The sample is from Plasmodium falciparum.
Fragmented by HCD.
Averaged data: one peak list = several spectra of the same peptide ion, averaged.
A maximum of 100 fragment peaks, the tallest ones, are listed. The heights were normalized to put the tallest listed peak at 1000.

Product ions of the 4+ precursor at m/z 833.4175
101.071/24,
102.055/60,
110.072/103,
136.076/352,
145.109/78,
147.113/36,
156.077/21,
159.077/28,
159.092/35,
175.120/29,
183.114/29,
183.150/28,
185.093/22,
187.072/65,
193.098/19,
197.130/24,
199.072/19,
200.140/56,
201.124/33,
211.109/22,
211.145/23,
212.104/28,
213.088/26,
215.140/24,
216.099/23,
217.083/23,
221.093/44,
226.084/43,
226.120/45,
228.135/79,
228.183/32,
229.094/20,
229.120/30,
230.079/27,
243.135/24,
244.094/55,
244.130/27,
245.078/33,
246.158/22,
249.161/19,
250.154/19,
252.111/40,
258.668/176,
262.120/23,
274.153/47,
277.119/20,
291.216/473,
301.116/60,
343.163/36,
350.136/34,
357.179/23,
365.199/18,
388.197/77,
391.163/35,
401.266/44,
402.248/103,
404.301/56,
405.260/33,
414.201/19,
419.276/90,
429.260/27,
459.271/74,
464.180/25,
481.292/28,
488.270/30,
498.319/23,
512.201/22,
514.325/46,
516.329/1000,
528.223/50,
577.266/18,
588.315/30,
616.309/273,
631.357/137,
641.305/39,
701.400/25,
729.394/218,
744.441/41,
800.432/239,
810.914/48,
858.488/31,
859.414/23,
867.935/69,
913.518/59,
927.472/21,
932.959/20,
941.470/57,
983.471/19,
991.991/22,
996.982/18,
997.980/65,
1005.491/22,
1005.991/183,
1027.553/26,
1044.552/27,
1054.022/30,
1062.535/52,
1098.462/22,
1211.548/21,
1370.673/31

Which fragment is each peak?
immonium Q 101.071, immonium E 102.055, immonium H 110.072, immonium Y 136.076, intact tag 145.109, GE-CO internal 159.077, DP-CO internal 185.093, GE internal 187.072, YG-CO internal 193.098, LN-CO internal 200.140, VE-CO internal 201.124, VE-H2O internal 211.109, DP internal 213.088, EL-CO internal 215.140, EN-CO internal 216.099, YG internal 221.093, EN-H2O internal 226.084, PQ internal 226.120, LN internal 228.135, NN internal 229.094, VE internal 229.120, ND internal 230.079, EL internal 243.135, EN internal 244.094, a1 246.158, y3-NH3^2 250.154, HN internal 252.111, y3^2 258.668, NF internal 262.120, b1 274.153, FE internal 277.119, y1 291.216, GEN internal 301.116, NVE internal 343.163, YGE internal 350.136, ENL internal 357.179, IHN internal 365.199, b2 388.197, NFE internal 391.163, y2-H2O 401.266, y2-NH3 402.248, GENL internal 414.201, y2 419.276, a3 459.271, YGEN internal 464.180, y3-H2O 498.319, y3 516.329, HNFE internal 528.223, a4 588.315, b4 616.309, y4 631.357, a5 701.400, b5 729.394, y5 744.441, b6 800.432, b13^2 810.914, y6 858.488, b14-NH3^2 859.414, b14^2 867.935, b7 913.518, b15-NH3^2 932.959, b15^2 941.470, b16-H2O^2 996.982, b16^2 1005.991, b8 1027.553, y8 1044.552, b17-NH3^2 1054.022, b17^2 1062.535, b11 1370.673

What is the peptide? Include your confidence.
(+144.10)-ENVELALNNNDIHNFEIYGENLDPQK(+144.10)
Est. probability: 99%

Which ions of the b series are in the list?
b1, b2, b4, b5, b6, b7, b8, b11, b13, b14, b15, b16 and b17.

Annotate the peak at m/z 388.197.
m/z 388.197 = b2; the first 2 residues (EN), charge 1+.

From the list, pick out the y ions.
y1, y2, y3, y4, y5, y6 and y8.